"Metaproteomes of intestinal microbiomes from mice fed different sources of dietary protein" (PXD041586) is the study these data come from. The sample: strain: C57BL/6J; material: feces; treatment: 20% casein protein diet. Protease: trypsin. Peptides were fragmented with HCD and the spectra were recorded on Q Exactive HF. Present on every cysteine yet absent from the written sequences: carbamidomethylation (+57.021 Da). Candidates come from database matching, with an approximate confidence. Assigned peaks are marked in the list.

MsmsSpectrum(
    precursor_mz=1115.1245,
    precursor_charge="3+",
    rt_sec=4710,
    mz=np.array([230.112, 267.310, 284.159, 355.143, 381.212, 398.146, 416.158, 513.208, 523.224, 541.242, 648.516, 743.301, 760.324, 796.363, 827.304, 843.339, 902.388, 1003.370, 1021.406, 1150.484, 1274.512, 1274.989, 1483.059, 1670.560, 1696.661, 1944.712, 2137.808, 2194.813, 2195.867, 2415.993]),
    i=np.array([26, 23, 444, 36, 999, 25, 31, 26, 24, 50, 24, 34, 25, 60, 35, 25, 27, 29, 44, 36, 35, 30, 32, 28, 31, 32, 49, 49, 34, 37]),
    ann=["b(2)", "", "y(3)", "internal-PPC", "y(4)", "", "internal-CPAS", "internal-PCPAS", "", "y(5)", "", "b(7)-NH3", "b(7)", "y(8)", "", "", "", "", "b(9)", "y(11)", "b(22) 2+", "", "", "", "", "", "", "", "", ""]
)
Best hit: TQAGCEITCPDNSHYELCGPPCPASCPPPA
Match probability: 90%
Molecular formula: C137H207N39O49S5
Calculated mass: 3342.3508 Da
Precursor mass error: +0.2 ppm
Cleavages seen: 8 of 29
Protein: Mucin-2 (Fcgbp, E9Q9C6)
Protein positions: 1522-1551
Termini: one end was not made by the enzyme